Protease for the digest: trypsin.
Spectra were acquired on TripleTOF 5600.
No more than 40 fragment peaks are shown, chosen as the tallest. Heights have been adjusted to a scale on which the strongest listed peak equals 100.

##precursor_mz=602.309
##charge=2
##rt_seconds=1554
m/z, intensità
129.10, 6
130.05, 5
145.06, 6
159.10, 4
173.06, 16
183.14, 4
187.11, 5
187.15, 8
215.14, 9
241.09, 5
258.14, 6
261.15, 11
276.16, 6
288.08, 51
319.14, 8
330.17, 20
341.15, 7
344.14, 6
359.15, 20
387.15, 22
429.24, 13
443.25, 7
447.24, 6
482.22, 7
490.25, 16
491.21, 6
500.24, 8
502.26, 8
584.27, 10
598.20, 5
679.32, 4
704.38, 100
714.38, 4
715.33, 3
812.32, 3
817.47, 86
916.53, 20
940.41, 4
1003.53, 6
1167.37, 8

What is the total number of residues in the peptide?
Number of residues: 11.

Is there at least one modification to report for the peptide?
Modifications to report: none.

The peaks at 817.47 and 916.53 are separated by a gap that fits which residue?
The peaks are 99.06 apart, matching valine (V) with residue mass 99.07.

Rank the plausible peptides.
DGDVITIDVEK
Match probability: 0.99
Alternative assignments: none

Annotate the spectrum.
y1-H2O = 129.10 | a2 = 145.06 | b2 = 173.06 | internal IT-CO = 187.15 | internal IT = 215.14 | y2-H2O = 258.14 | y2 = 276.16 | b3 = 288.08 | internal TID = 330.17 | a4 = 359.15 | b4 = 387.15 | internal DVIT = 429.24 | internal ITID = 443.25 | b5-H2O = 482.22 | y4 = 490.25 | b5 = 500.24 | y6 = 704.38 | b7 = 714.38 | y7 = 817.47 | y8 = 916.53

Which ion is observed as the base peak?
You are looking at y6 at m/z 704.38, which corresponds to the last 6 residues (TIDVEK), charge 1+.

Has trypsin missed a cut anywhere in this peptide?
None present.